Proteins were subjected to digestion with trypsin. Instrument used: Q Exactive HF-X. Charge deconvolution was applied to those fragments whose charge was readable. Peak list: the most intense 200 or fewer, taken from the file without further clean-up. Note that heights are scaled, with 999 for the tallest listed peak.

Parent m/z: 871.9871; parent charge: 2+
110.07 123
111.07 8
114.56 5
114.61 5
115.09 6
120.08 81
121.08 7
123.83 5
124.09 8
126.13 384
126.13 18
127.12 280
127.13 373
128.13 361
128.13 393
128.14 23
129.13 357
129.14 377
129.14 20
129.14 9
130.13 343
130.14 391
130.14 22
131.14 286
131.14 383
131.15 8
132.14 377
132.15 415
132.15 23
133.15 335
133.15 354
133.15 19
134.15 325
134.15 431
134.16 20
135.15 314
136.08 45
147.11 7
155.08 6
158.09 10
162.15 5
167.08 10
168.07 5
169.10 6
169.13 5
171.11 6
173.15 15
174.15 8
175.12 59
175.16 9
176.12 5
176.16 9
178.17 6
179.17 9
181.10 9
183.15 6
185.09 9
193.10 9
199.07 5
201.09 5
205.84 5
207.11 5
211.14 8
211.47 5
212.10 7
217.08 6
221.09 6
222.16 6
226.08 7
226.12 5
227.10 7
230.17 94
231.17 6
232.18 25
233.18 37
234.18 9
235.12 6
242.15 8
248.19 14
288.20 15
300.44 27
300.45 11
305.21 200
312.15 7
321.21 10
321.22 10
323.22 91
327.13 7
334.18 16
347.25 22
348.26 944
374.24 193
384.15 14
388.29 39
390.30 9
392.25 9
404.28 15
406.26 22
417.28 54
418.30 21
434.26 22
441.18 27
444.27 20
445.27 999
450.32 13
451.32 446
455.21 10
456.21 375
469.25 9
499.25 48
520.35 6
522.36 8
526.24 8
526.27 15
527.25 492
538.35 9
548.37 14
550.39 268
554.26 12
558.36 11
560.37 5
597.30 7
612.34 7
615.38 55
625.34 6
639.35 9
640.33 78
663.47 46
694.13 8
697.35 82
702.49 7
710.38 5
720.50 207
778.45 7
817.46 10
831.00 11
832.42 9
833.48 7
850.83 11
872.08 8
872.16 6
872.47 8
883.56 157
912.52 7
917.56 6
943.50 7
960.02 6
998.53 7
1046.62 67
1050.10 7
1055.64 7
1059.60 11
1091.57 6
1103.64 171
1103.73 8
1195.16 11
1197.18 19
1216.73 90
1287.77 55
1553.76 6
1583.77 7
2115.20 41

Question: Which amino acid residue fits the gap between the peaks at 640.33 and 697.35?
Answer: The gap amounts to 57.02; the matching residue is glycine (G) at residue mass 57.02.

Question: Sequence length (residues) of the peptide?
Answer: It has 10 residues.

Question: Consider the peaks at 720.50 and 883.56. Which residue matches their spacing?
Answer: The gap is 163.06, which matches tyrosine (Y), residue mass 163.06.

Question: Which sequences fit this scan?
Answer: (+304.21)-C(+47.98)ALGYYGIVK(+304.21)
Match probability: 0.90
Close rivals: none close

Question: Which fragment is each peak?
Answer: 527.25 b2 | 451.32 y1 | 134.15 reporter ion | 132.15 reporter ion | 128.13 reporter ion | 130.14 reporter ion | 126.13 reporter ion | 131.14 reporter ion | 129.14 reporter ion | 132.14 reporter ion | 456.21 b1 | 127.13 reporter ion | 128.13 reporter ion | 129.13 reporter ion | 133.15 reporter ion | 130.13 reporter ion | 133.15 reporter ion | 134.15 reporter ion | 135.15 reporter ion | 131.14 reporter ion | 127.12 reporter ion | 550.39 y2 | 720.50 y4 | 305.21 tag ion | 1103.64 y7 | 883.56 y5 | 1216.73 y8 | 697.35 b4 | 640.33 b3 | 1046.62 y6 | 1287.77 y9 | 499.25 a2 | 663.47 y3 | 136.08 immonium Y | 441.18 int. GYYG | 132.15 reporter ion | 128.14 reporter ion | 130.14 reporter ion | 134.16 reporter ion | 129.14 reporter ion | 133.15 reporter ion | 126.13 reporter ion | 334.18 int. LGY | 384.15 int. GYY | 193.10 int. GY-CO | 129.14 reporter ion | 131.15 reporter ion | 242.15 int. ALG | 327.13 int. YY | 702.49 y4-H2O | 612.34 a3 | 171.11 int. LG | 221.09 int. GY

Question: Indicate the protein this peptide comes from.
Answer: Laminin subunit alpha-2 (LAMA2, P24043), residues 1451 to 1460.

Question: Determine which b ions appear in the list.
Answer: b1, b2, b3 and b4.